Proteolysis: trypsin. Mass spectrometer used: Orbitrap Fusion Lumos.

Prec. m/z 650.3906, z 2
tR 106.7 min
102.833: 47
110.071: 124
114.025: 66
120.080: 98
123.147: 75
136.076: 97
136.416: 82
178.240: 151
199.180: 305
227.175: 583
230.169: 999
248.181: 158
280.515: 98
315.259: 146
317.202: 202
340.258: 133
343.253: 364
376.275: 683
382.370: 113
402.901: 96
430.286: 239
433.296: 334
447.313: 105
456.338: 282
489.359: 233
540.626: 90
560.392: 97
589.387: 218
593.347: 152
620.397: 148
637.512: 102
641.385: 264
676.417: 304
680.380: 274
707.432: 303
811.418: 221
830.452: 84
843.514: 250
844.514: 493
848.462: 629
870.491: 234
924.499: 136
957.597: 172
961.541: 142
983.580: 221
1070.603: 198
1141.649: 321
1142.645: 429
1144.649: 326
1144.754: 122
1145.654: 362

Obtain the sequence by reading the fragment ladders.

The neutral mass is 1298.767 Da for the 2+ precursor at m/z 650.3906.

The y-ion series, read from the C-terminus, with a start of 19.018 (water plus a proton):
y1 376.275: +357.257 = K(+229.16)
y2 489.359: +113.084 = L/I
y3 620.397: +131.038 = M
y4 707.432: +87.035 = S
y5 870.491: +163.059 = Y
y6 983.580: +113.089 = L/I
Difference between MH+ and the last y ion: 316.19 = S with the terminal +229.16

b series, N-terminal residue first, counted from a proton (1.007):
b1 317.202: +316.195 = S with the terminal +229.16
b2 430.286: +113.084 = L/I
b3 593.347: +163.061 = Y
b4 680.380: +87.033 = S
b5 811.418: +131.038 = M
b6 924.499: +113.081 = L/I
MH+ - H2O - last b ion: 357.26 = K(+229.16)

(tmt)-SLYSMIK(tmt) matches; calculated mass 1298.767 Da. Telling L from I takes more than these masses.

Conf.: secure
Peak annotations: 376.275 y1, 489.359 y2, 620.397 y3, 707.432 y4, 870.491 y5, 983.580 y6, 317.202 b1, 430.286 b2, 593.347 b3, 680.380 b4, 811.418 b5, 924.499 b6, 641.385 parent-H2O 2+, 136.076 imm Y, 230.169 tag ion